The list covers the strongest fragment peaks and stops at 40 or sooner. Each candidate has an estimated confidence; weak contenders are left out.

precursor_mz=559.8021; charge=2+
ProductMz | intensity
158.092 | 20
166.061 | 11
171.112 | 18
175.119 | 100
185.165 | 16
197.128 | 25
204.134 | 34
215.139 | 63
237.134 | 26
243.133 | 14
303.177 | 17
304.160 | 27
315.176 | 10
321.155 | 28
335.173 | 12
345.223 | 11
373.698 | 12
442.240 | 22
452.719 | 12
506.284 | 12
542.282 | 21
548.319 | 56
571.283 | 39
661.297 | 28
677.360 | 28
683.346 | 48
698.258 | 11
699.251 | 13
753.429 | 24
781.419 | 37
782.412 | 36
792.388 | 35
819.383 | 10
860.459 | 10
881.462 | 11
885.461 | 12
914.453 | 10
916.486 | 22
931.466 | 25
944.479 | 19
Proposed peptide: AVRDEPIYR [confident, 99%]
Elemental formula: C49H79N15O15
Explained intensity: 48%
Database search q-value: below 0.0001
Ions assigned:
175.119,y1
548.319,y4
677.360,y5
792.388,y6
171.112,b2
442.240,b4
571.283,b5
781.419,b7
944.479,b8
158.092,y1-NH3
321.155,y2-NH3
931.466,y7-NH3
753.429,a7
916.486,a8
Likely co-fragmented peptide: SARPVGDVMGK/2 at m/z 558.79, with y2 204.134, b3 315.176, y3 335.173, b7 683.346, b8 782.412

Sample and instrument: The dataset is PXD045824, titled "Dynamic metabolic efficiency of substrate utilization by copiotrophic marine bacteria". The study covers Alteromonas macleodii and Ruegeria pomeroyi DSS-3. Protein extracts, tryptic digest; trap and C18 Reprosil-Gold nanoLC column, 190 min formic acid/acetonitrile gradient; Orbitrap Fusion, orbitrap MS1 at 240000 resolution, data-dependent ion-trap MS/MS, label-free. Proteins were cut into peptides with trypsin. MS used: Orbitrap Fusion.